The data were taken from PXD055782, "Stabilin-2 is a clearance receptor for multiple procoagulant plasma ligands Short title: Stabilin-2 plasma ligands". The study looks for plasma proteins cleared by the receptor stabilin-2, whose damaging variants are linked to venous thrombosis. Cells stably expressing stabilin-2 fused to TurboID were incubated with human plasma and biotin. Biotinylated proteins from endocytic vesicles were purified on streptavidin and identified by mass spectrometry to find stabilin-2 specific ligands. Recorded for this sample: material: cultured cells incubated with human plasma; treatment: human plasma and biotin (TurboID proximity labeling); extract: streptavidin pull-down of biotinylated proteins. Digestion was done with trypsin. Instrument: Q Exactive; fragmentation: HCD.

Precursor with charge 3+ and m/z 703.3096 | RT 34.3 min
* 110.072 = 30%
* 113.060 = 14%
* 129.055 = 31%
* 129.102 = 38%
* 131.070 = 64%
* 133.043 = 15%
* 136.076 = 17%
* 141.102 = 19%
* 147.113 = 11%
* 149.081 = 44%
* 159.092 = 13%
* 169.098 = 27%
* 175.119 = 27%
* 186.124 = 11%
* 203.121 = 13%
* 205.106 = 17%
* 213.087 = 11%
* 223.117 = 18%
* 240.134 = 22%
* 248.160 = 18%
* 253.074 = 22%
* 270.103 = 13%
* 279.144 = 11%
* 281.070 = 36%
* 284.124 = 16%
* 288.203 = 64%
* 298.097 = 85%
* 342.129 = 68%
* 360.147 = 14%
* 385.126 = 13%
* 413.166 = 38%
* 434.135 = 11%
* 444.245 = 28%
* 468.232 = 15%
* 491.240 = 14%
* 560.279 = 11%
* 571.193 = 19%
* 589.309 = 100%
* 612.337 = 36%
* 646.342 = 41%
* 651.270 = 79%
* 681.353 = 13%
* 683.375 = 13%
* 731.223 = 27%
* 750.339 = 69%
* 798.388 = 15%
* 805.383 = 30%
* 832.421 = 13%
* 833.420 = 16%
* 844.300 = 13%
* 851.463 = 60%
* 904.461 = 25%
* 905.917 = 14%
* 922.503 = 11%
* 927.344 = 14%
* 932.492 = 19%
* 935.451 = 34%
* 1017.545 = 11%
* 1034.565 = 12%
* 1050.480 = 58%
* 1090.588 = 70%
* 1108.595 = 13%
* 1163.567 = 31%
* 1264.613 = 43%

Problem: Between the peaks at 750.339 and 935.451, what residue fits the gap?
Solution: Observed difference: 185.112. Matching residue: lysine (K) with carbamidomethylation. Residue mass: 185.116.

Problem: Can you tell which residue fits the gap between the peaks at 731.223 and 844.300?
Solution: The separation is 113.077, consistent with leucine or isoleucine (L/I) at residue mass 113.084.

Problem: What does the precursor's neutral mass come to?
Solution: 2106.907 Da, where the mass equals 3 times (m/z − 1.00728).

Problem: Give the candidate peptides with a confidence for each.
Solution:
#1 C[Carbamidomethyl]HSGEC[Carbamidomethyl]ITLDK[Carbamidomethyl]VC[Carbamidomethyl]NMAR (0.90)

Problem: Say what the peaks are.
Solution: y1 (175.12); y4 (491.24); y5 (651.27); y6 (750.34); y7 (935.45); y7 2+ (468.23); y8 (1050.48); y9 (1163.57); y10 (1264.61); y15 2+ (905.92); b2 (298.10); b3 (385.13); b5 (571.19); b6 (731.22); b7 (844.30); b8-H2O (927.34); a1 (133.04); a2 (270.10); internal SGEC[Carbamidomethyl] (434.14); imm H (110.07)

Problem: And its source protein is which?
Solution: Low-density lipoprotein receptor (LDLR, P01130), residues 284 to 300.